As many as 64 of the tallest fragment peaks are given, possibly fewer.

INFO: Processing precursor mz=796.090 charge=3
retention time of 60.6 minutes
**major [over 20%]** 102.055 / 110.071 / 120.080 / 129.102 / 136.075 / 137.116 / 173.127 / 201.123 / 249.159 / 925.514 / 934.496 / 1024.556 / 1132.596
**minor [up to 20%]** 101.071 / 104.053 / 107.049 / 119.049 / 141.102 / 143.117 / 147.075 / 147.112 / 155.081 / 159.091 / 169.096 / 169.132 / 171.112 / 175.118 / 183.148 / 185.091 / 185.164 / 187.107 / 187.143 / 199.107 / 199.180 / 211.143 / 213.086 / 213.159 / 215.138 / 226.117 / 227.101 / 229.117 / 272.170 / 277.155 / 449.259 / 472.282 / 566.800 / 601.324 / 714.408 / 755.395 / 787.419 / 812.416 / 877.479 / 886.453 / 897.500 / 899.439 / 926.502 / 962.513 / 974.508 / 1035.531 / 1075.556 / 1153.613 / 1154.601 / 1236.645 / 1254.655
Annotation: 175.118 (y1 +R), 272.170 (y2 +P), 472.282 (y4 +SL), 601.324 (y5 +E), 714.408 (y6 +I), 877.479 (y7 +Y), 934.496 (y8 +G), 1035.531 (y9 +T), 1132.596 (y10 +P), 566.800 (y10(2+)), 755.395 (b6), 812.416 (b7 +G), 925.514 (b8 +L), 1024.556 (b9 +V), 1153.613 (b10 +E), 1254.655 (b11 +T), 1236.645 (b11-H2O), 101.071 (imm Q), 102.055 (imm E), 136.075 (imm Y)
What it could be:
#1 LQERLDGLVETPTGYIESLPR, 99%
PTMs: none
Elemental formula: C105H172N28O35
Bonds covered: 14 of 20
Measured neutral mass: 2385.248 Da
Order not fixed by the main ion series: L1-D6, S18-L19

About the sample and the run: Source organism: Homo sapiens. SILAC-labelled cell lysates mixed, limited proteolysis with proteinase K followed by trypsin (double digestion) or trypsin only (single digestion); bottom-up LC-MS/MS on a Q Exactive, three technical injections per biological replicate. The sample: material: cell lysate; method: SILAC, Q Exactive; silac pair: MCF-10A vs MCF-7. The technique used to fragment the peptides was HCD.